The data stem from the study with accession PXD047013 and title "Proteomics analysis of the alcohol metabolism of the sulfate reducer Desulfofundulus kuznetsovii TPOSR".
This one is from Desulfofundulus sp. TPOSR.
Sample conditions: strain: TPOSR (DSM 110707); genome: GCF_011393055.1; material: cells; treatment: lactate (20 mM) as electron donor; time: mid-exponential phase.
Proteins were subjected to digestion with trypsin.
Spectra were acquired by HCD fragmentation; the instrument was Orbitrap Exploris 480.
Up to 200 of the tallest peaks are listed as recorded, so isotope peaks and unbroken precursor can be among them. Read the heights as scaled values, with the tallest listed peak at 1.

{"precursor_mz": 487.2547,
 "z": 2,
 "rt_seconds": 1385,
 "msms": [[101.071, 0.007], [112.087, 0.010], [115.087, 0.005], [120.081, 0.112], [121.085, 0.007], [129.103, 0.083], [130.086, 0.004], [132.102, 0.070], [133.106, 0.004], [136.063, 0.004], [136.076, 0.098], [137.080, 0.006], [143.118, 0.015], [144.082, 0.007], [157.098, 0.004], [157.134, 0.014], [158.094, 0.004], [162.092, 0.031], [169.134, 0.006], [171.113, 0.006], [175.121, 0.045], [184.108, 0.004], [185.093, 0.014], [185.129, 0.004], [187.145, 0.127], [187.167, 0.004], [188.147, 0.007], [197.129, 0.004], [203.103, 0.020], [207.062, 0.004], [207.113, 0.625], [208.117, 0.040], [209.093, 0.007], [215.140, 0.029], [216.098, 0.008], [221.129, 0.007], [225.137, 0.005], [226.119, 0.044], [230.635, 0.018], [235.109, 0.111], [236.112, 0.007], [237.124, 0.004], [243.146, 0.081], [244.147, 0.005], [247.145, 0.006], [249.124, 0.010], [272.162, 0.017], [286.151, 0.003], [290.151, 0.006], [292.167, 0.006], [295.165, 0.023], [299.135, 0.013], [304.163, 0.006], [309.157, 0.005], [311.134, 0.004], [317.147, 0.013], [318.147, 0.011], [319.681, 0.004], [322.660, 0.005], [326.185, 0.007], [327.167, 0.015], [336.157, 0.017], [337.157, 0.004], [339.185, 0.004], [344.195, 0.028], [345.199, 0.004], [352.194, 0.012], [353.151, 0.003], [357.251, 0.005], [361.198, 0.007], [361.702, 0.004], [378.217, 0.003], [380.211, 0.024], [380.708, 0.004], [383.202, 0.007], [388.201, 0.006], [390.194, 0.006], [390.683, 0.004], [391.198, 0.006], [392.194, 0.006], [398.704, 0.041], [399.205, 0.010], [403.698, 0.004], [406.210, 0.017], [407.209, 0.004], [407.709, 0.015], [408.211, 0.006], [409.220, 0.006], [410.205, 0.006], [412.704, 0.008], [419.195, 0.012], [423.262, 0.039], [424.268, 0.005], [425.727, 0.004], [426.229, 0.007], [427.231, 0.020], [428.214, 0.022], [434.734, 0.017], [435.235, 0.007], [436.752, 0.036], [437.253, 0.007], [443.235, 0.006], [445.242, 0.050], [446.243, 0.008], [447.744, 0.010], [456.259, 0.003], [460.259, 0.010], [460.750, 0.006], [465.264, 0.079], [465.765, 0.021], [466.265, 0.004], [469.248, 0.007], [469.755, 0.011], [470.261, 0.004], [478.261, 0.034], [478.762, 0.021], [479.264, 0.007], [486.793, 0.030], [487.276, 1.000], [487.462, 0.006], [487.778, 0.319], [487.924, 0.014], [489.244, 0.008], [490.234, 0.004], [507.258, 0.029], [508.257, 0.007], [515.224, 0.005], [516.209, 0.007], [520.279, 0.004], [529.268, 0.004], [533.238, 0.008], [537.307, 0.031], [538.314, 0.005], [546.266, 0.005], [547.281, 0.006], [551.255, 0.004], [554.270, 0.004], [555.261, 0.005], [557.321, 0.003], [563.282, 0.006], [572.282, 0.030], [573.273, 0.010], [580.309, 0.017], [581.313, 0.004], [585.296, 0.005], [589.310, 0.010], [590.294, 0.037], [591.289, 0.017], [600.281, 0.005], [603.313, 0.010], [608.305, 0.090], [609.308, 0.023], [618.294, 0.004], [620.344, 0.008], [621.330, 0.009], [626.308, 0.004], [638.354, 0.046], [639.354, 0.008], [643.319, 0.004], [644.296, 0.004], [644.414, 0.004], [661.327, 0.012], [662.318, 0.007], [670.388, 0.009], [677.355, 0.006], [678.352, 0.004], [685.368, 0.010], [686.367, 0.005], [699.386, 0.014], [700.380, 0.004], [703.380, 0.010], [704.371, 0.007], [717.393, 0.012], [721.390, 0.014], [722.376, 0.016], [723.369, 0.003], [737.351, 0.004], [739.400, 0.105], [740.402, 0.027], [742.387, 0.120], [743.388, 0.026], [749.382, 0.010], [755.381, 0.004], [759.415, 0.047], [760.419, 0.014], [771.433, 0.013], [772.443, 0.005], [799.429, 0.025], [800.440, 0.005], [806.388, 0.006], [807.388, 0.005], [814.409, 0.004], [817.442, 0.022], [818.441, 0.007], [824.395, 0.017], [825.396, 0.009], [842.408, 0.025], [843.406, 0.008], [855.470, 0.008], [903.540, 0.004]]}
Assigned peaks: 132.102 -> y1, 295.165 -> y2, 423.262 -> y3, 537.307 -> y4, 638.354 -> y5, 319.681 -> y5++, 739.400 -> y6, 235.109 -> b2, 336.157 -> b3, 842.408 -> b7, 520.279 -> y4-NH3, 620.344 -> y5-H2O, 621.330 -> y5-NH3, 721.390 -> y6-H2O, 722.376 -> y6-NH3, 361.198 -> y6-H2O++, 434.734 -> y7-H2O++, 419.195 -> b4-H2O, 533.238 -> b5-H2O, 661.327 -> b6-H2O, 662.318 -> b6-NH3, 824.395 -> b7-H2O, 412.704 -> b7-H2O++, 207.113 -> a2, 814.409 -> a7, 185.093 -> int(TT-H2O), 203.103 -> int(TT), 216.098 -> int(TN), 221.129 -> int(FT-CO), 243.146 -> int(NK), 249.124 -> int(FT), 292.167 -> int(KY), 299.135 -> int(TTN-H2O), 317.147 -> int(TTN), 326.185 -> int(TNK-H2O), 344.195 -> int(TNK), 406.210 -> int(NKY), 445.242 -> int(TTNK), 507.258 -> int(TNKY), 120.081 -> F immonium, 136.076 -> Y immonium, 121.085 -> F immonium isotope, 133.106 -> y1 isotope, 137.080 -> Y immonium isotope, 208.117 -> a2 isotope, 236.112 -> b2 isotope, 244.147 -> int(NK) isotope, 337.157 -> b3 isotope, 345.199 -> int(TNK) isotope, 361.702 -> y6-H2O++ isotope, 424.268 -> y3 isotope, 435.235 -> y7-H2O++ isotope, 446.243 -> int(TTNK) isotope, 508.257 -> int(TNKY) isotope, 538.314 -> y4 isotope, 639.354 -> y5 isotope, 740.402 -> y6 isotope, 825.396 -> b7-H2O isotope, 843.406 -> b7 isotope
Matches:
  SFTTNKYL, probability 99%
PTMs: none
Calculated monoisotopic mass: 972.4916 Da
Share of listed intensity explained: 37%
Bond coverage: 6 of 7
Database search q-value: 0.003
From protein: Adenylylsulfate reductase subunit A (SAMN02745219_03058, A0A1M6L506)
Residues: 522-529
Measured neutral mass: 972.495 Da
Termini: one end was not made by the enzyme
Order not fixed by the main ion series: S1-F2